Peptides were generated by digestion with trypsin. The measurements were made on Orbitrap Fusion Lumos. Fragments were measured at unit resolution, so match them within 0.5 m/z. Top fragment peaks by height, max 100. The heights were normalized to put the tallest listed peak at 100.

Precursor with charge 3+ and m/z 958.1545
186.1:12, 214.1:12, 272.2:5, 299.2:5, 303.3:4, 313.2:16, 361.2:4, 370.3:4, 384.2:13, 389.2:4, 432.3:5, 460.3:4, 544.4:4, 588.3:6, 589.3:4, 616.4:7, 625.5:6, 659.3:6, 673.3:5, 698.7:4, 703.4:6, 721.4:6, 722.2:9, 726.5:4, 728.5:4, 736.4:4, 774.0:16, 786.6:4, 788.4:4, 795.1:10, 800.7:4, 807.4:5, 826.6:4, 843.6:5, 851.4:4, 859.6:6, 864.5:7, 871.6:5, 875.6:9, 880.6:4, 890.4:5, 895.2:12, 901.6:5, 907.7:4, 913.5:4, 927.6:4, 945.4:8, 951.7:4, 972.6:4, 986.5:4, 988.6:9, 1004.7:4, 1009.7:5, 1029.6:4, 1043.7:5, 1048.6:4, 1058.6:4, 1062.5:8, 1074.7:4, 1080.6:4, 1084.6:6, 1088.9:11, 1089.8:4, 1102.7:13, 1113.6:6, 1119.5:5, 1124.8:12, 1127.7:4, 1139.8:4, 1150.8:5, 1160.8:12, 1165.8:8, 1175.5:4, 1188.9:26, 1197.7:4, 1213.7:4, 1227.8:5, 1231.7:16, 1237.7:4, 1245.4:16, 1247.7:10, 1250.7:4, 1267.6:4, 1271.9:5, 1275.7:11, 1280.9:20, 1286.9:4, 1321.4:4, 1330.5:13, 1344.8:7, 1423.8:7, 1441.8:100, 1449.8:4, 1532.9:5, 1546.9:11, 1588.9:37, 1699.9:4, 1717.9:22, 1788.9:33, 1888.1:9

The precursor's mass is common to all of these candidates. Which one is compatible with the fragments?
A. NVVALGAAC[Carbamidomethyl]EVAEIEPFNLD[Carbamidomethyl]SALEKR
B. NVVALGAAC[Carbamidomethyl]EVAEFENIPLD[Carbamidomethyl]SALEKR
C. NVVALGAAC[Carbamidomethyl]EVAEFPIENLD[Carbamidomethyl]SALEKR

Option C.

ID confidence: 85%
Peak identities:
m/z 1441.8: y(12)+
m/z 1588.9: y(13)+
m/z 1788.9: y(15)+
m/z 1188.9: y(21)++
m/z 1717.9: y(14)+
m/z 1280.9: y(23)++
m/z 774.0: y(20)+++
m/z 1231.7: y(10)+
m/z 1245.4: y(22)++
m/z 313.2: b(3)+
m/z 1330.5: y(24)++
m/z 1102.7: y(9)+
m/z 384.2: b(4)+
m/z 214.1: b(2)+
m/z 1124.8: y(19)++
m/z 186.1: a(2)+
m/z 895.2: y(15)++
m/z 1088.9: y(18)++
m/z 795.1: y(13)++
m/z 875.6: y(7)+
m/z 988.6: y(8)+
m/z 1888.1: y(16)+
m/z 1423.8: y(12)-H2O+
m/z 1344.8: y(11)+
m/z 616.4: y(5)+
m/z 859.6: y(14)++
m/z 721.4: y(12)++
m/z 625.5: b(7)+
m/z 703.4: y(6)+
m/z 432.3: y(3)+
m/z 1213.7: y(10)-H2O+
m/z 1267.6: b(13)-NH3+
m/z 303.3: y(2)+
m/z 1699.9: y(14)-H2O+